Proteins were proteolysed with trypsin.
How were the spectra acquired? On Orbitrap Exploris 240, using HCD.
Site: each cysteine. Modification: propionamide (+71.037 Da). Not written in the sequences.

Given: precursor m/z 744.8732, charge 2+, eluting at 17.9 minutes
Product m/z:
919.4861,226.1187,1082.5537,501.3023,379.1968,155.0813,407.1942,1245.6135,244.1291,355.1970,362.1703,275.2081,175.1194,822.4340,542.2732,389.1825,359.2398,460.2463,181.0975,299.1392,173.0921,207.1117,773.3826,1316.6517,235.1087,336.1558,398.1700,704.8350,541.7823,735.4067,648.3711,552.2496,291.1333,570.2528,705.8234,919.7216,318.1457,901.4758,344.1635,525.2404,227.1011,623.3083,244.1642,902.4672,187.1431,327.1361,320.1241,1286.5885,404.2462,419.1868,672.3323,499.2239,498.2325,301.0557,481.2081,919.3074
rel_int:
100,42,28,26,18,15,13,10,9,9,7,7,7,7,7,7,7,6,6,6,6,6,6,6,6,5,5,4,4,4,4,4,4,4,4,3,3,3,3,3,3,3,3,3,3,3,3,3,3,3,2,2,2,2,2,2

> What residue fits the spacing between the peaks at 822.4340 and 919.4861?
Observed difference: 97.0521. Matching residue: proline (P). Residue mass: 97.0528.

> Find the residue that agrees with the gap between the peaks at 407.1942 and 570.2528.
It works out to 163.0586, which fits tyrosine (Y) (residue mass 163.0633).

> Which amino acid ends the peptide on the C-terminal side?
K, that is, lysine.

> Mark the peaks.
{"y2 +KK": 275.2081, "y3 +E": 404.2462, "y4 +P": 501.3023, "y5 +F": 648.3711, "y6 +S": 735.4067, "y7 +S": 822.4340, "y8 +P": 919.4861, "y8++": 460.2463, "y9 +Y": 1082.5537, "y9++": 541.7823, "y10 +Y": 1245.6135, "y10++": 623.3083, "y11 +A": 1316.6517, "b2 +AT": 173.0921, "b3 +A": 244.1291, "b4 +Y": 407.1942, "b5 +Y": 570.2528, "y8-H2O": 901.4758, "y8-NH3": 902.4672, "b2-H2O": 155.0813, "b3-H2O": 226.1187, "b4-H2O": 389.1825, "b5-H2O": 552.2496, "a4": 379.1968, "int AY-CO": 207.1117, "int PE": 227.1011, "int AY": 235.1087, "int YY-CO": 299.1392, "int TAY-H2O": 318.1457, "int YY": 327.1361, "int TAY": 336.1558, "int PEK": 355.1970, "int AYY": 398.1700}

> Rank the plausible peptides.
ATAYYPSSFPEKK (prob. 99%)